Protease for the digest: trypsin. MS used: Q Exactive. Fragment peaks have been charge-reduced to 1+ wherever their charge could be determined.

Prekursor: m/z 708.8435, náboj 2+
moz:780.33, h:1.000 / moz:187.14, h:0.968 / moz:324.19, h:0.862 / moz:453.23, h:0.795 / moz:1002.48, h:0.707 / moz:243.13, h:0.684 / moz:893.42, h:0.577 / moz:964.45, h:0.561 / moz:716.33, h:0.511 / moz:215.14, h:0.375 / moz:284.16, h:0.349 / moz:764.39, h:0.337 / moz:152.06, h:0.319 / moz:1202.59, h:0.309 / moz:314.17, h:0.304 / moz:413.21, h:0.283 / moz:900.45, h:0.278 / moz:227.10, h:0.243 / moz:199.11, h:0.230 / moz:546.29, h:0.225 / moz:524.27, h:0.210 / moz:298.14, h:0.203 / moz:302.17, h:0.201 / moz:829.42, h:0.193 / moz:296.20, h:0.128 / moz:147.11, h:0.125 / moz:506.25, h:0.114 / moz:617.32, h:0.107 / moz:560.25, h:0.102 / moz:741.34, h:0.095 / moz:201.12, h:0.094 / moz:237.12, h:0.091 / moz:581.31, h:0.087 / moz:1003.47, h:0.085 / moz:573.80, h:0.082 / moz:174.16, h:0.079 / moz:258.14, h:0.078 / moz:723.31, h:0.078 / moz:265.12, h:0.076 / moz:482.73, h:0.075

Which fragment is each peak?
147.11 = y_1 | 413.21 = y_3 | 560.25 = y_4 | 723.31 = y_5 | 780.33 = y_6 | 893.42 = y_7 | 964.45 = y_8 | 482.73 = y_8^2 | 324.19 = b_3 | 453.23 = b_4 | 524.27 = b_5 | 258.14 = y_2-H2O | 716.33 = y_6-CH4SO | 829.42 = y_7-CH4SO | 900.45 = y_8-CH4SO | 296.20 = a_3 | 215.14 = internal-LE-CO | 243.13 = internal-LE | 314.17 = internal-LEA

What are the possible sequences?
[Gln->pyro-Glu]-QVLEALGYM[Oxidation]HEK
Estimated confidence: confident, 99%

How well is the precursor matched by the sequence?
-2.2 ppm, based on a calculated m/z of 708.8450.

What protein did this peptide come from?
Serine/threonine-protein kinase spk-1 (spk-1, Q03563), residues 537 to 548.

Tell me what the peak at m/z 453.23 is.
You are looking at b_4 at m/z 453.23, which corresponds to the first 4 residues (QVLE), charge 1+.

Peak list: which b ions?
b3, b4 and b5.